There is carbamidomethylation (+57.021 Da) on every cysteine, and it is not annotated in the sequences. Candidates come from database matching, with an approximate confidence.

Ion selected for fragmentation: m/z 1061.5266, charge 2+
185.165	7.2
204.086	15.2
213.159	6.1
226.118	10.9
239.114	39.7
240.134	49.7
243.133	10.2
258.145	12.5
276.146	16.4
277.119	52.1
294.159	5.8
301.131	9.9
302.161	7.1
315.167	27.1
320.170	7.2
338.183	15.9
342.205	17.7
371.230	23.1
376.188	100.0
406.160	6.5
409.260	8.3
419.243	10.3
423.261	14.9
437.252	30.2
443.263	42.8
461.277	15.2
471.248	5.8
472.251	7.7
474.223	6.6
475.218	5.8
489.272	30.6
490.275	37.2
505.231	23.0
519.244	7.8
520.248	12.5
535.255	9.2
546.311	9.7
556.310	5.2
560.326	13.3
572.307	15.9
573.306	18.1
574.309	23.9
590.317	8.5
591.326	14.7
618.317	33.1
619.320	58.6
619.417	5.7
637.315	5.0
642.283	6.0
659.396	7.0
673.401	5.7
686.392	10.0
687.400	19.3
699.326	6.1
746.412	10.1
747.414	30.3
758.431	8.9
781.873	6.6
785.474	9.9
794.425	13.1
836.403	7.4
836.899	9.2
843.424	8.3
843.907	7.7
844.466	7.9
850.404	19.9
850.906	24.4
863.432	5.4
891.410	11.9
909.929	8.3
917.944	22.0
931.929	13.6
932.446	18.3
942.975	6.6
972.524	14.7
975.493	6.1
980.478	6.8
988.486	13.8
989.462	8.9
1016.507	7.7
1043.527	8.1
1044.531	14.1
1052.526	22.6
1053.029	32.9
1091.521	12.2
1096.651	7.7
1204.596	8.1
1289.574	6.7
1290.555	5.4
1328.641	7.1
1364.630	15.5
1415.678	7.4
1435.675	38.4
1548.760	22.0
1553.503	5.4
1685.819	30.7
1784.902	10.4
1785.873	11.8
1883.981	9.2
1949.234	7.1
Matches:
1. HTVVHLACICHSFHYIK (prob. 99%)
Modified residues: only the fixed ones | Precursor error: -0.7 ppm | Bonds covered: 14 of 16 | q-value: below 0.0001 | Protein's organism: Homo sapiens | Observed mass: 2121.039 Da | Residues whose order the peaks leave open: H1-T2, C10-H11
Annotation: 239.114 (b2); 1435.675 (y11); 1053.029 (p-NH3²⁺); 1685.819 (y13); 437.252 (b4); 850.906 (b14²⁺ isotope); 574.309 (b5); 1052.526 (p-H2O²⁺); 1548.760 (y12); 850.404 (b14²⁺); 687.400 (b6); 338.183 (b3); 1364.630 (y10); 423.261 (y3); 988.486 (b16²⁺); 931.929 (b15²⁺); 560.326 (y4); 794.425 (y6); 1091.521 (y8); 1784.902 (y14); 419.243 (b4-H2O); 758.431 (b7); 409.260 (a4); 1204.596 (y9); 1415.678 (b12); 320.170 (b3-H2O); 1328.641 (b11); 781.873 (b13²⁺); 699.326 (b12-H2O²⁺)

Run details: Material from Homo sapiens was analysed. The proteins had been digested by trypsin. Instrument | Orbitrap Fusion Lumos.